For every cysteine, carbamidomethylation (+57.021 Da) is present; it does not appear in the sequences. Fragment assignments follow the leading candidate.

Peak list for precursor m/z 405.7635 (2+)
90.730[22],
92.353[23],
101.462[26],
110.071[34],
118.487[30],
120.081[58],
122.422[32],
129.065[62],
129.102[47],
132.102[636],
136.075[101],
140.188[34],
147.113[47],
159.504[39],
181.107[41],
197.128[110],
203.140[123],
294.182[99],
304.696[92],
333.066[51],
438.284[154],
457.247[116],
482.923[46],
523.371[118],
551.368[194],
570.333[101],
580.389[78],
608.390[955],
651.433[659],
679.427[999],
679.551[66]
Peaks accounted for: 132.102 (y1); 203.140 (y2); 438.284 (b4); 551.368 (b5); 608.390 (b6); 304.696 (b6^2+); 679.427 (b7); 523.371 (a5); 651.433 (a7); 129.065 (internal GA)
Sequence: RPIALGAL [highly likely]
Calculated mass: 809.5123 Da
Bond coverage: 4 of 7
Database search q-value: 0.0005
Protein match: Anaerobic glycerol-3-phosphate dehydrogenase subunit C (glpC1, A0A0D8FV79)
Protein positions: 244-251
Taxon: Ferrimicrobium acidiphilum
Order not shown by the fragments: R1-A4

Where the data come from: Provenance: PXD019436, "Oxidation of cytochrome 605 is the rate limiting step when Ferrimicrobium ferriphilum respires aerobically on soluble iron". The material is from Ferrimicrobium acidiphilum DSM 19497. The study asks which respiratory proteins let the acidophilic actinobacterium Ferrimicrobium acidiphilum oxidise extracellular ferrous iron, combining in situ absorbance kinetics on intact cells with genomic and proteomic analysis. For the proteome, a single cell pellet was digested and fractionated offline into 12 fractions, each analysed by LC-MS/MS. Conditions of this sample: strain: DSM 19497; material: cells. The proteins had been digested by trypsin. Fragmentation was carried out by HCD, with Orbitrap Fusion as the instrument.